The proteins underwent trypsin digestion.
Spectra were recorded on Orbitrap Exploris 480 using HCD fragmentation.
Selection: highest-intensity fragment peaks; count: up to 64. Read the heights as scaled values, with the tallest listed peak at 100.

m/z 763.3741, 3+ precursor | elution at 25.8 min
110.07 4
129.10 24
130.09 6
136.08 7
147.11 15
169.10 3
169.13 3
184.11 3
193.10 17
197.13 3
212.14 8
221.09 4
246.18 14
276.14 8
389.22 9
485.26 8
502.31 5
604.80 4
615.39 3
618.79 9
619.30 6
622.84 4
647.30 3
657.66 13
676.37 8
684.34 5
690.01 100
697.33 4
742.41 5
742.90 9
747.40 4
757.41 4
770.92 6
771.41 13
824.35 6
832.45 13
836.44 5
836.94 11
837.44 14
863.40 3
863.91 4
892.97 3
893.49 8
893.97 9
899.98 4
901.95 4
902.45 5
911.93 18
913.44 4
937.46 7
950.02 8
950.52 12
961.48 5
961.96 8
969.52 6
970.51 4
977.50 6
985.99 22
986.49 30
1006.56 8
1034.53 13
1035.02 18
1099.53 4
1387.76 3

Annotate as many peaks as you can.
110.07 is H immonium | 129.10 is y1-H2O | 130.09 is y1-NH3 | 136.08 is Y immonium | 147.11 is y1 | 193.10 is a2 | 221.09 is b2 | 246.18 is y2 | 485.26 is y9^2+ | 622.84 is y11^2+ | 657.66 is y18^3+ | 676.37 is y6 | 690.01 is y19^3+ | 832.45 is y8 | 901.95 is y16^2+ | 902.45 is y16^2+ M+1 | 937.46 is y17^2+ | 969.52 is y9 | 985.99 is y18^2+ | 986.49 is y18^2+ M+1 | 1034.53 is y19^2+

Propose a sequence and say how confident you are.
GYPPAEENADKFHGVGPFEVK [very high, 99%]